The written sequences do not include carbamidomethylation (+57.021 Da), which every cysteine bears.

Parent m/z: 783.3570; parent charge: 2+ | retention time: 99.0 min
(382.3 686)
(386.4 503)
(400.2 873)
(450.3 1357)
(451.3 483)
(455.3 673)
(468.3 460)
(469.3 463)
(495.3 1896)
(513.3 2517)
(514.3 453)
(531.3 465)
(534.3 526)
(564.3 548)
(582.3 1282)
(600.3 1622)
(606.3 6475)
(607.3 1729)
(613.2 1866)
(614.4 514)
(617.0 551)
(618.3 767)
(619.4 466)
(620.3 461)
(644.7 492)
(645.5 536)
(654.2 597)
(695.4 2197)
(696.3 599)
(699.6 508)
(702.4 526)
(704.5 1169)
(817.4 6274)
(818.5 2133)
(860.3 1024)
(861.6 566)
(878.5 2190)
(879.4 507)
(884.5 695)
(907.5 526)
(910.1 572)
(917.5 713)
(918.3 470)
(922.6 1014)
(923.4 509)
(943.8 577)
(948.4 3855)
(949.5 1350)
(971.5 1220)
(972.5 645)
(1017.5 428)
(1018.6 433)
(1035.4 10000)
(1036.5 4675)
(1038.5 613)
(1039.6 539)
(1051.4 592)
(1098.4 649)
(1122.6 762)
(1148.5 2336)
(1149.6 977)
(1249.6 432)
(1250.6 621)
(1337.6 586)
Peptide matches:
- TGTGTISMFGYQM[Oxidation]R (confidence 99%)
PTMs: oxidation on M13; Elemental formula: C66H104N18O22S2; Calculated mass: 1564.7014 Da; Explained intensity: 60%; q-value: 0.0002; From protein: Thymidylate synthase (thyA, Q6MID2); Taxon: Bdellovibrio bacteriovorus
Assignments: 1035.4 = y8; 817.4 = y6; 1036.5 = y8 iso1; 948.4 = y7; 513.3 = b6-H2O; 1148.5 = y9; 695.4 = y12-H2O++; 878.5 = b9-H2O; 818.5 = y6 iso1; 613.2 = y4; 600.3 = b7-H2O; 450.3 = y3; 949.5 = y7 iso1; 704.5 = y12++; 1149.6 = y9 iso1; 400.2 = b5-H2O; 618.3 = b7; 1098.4 = b11-H2O; 614.4 = y4 iso1; 879.4 = b9-H2O iso1; 451.3 = y3 iso1; 531.3 = b6; 1249.6 = y10; 1017.5 = y8-H2O

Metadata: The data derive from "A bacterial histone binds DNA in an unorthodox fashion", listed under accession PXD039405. The proteins were cleaved with trypsin. Tandem mass spectra were obtained by CID. Expect fragment mass errors of up to 0.5 m/z.